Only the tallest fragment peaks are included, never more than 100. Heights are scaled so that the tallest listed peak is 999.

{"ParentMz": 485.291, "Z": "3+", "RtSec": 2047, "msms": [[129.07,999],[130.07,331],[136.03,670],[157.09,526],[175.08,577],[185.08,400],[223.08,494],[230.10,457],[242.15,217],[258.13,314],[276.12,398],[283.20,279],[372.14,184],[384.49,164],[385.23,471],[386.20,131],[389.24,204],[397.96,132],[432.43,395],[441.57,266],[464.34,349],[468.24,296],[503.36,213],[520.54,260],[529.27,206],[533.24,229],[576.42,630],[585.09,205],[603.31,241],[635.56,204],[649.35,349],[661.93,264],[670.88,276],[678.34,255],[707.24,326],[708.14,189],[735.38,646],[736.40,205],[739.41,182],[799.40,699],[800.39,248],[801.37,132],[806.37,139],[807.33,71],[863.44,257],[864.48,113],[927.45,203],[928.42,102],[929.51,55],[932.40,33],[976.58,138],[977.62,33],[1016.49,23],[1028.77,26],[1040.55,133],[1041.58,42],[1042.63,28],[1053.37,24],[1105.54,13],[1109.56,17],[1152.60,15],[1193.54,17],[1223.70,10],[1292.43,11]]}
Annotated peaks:
| m/z | ion |
|---|---|
| 175.08 | y1+ |
| 385.23 | y3+ |
| 372.14 | y6++ |
| 799.40 | y7+ |
| 927.45 | y8+ |
| 464.34 | y8++ |
| 1040.55 | y9+ |
| 585.09 | y10++ |
| 635.56 | y11++ |
| 670.88 | y12++ |
| 185.08 | b2+ |
| 661.93 | y12-H2O++ |
| 258.13 | a3+ |
| 157.09 | a2+ or y1-H2O+ |
| 386.20 | y3+ M+1 |
| 800.39 | y7+ M+1 |
| 928.42 | y8+ M+1 |
| 1041.58 | y9+ M+1 |
First choice: LATQLKGPIM[Oxidation]PIR, high, 99%
Modified residues: oxidation on M10 | Bonds covered: 9 of 12 | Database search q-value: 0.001 | From protein: 60S ribosomal protein L13 (rpl13.S, Q6DJN5) | Observed mass: 1452.851 Da

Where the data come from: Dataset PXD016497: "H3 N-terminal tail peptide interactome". Source species: Xenopus laevis. The study asks why the histone variant H3.3, and in particular its serine 31, is required for Xenopus gastrulation. Biotinylated H3.3 N-terminal tail peptides (wild type, S31A, phospho-mimic S31D) were used as baits in pull-downs from interphase or mitotic Xenopus egg extracts to identify proteins attracted or repelled by the S31 change. Digestion: trypsin. Spectra were recorded on Orbitrap Fusion using HCD fragmentation. MS2 resolution: low (0.5 m/z tolerance).